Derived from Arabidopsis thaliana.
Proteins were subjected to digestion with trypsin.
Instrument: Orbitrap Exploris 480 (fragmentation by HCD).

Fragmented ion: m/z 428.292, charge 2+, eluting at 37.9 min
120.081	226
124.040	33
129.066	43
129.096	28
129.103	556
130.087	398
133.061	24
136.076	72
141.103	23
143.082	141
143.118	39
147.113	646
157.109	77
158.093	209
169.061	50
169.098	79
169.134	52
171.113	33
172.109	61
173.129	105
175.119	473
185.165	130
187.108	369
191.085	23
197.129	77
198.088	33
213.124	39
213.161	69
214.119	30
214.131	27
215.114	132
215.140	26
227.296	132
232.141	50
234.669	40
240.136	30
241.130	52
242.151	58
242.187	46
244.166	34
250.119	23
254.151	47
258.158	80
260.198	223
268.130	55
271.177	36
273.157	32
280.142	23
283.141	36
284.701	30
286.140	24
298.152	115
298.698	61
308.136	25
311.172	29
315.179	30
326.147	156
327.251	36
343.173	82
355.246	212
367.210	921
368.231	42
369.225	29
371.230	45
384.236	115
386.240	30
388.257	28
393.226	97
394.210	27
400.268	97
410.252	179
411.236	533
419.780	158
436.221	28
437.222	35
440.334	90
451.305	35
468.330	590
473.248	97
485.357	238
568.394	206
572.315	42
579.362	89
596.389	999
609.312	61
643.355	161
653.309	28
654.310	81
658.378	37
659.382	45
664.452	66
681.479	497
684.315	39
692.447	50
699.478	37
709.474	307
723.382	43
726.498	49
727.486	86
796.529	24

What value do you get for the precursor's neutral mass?
854.569 Da, i.e. (m/z − 1.00728) × 2.

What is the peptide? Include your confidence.
RVVLQLK
Posterior probability: 99%

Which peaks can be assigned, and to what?
y1-H2O (129.103), y1-NH3 (130.087), y1 (147.113), b4++ (234.669), y2-H2O (242.187), y2 (260.198), b5++ (298.698), a3 (327.251), b3 (355.246), y3-NH3 (371.230), y3 (388.257), prec-NH3++ (419.780), a4 (440.334), b4-NH3 (451.305), b4 (468.330), a5 (568.394), b5-NH3 (579.362), b5 (596.389), a6 (681.479), b6-NH3 (692.447), y6 (699.478), b6 (709.474)

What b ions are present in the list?
b3, b4, b5 and b6.

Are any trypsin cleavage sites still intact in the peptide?
Missed sites: 1, after R1.

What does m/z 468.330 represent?
What appears at m/z 468.330 is b4, namely the first 4 residues (RVVL), charge 1+.